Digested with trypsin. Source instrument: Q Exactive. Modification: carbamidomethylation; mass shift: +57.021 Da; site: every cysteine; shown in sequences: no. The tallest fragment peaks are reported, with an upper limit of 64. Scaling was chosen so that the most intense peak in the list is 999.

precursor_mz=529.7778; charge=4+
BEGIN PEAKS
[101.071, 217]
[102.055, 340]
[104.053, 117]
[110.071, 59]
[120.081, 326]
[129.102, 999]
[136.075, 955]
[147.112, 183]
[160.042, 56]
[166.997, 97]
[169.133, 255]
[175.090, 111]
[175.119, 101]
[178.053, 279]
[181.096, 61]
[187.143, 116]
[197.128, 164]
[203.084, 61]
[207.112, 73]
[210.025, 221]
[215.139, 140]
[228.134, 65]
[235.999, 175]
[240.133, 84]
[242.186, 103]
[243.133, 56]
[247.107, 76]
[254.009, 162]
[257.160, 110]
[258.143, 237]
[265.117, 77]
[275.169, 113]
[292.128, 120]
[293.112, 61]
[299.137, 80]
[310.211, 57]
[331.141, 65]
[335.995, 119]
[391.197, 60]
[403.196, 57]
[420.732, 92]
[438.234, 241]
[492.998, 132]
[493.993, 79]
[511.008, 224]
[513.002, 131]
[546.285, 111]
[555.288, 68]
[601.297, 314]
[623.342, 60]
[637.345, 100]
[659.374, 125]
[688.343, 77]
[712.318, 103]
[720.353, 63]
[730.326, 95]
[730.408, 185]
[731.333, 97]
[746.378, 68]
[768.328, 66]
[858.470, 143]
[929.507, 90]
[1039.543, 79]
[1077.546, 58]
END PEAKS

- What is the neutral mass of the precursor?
  By the relation M = (m/z − 1.00728) × 4, M is 2115.082 Da.

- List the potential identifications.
  LKAYEDQTKPVLEYYQK, probability 99%

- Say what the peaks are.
  147.112 → y1
275.169 → y2
438.234 → y3
601.297 → y4
1039.543 → y8
242.186 → b2
720.353 → b6
1077.546 → b9
637.345 → b11++
129.102 → y1-H2O
257.160 → y2-H2O
258.143 → y2-NH3
310.211 → internal PVL
101.071 → imm. Q
102.055 → imm. E
136.075 → imm. Y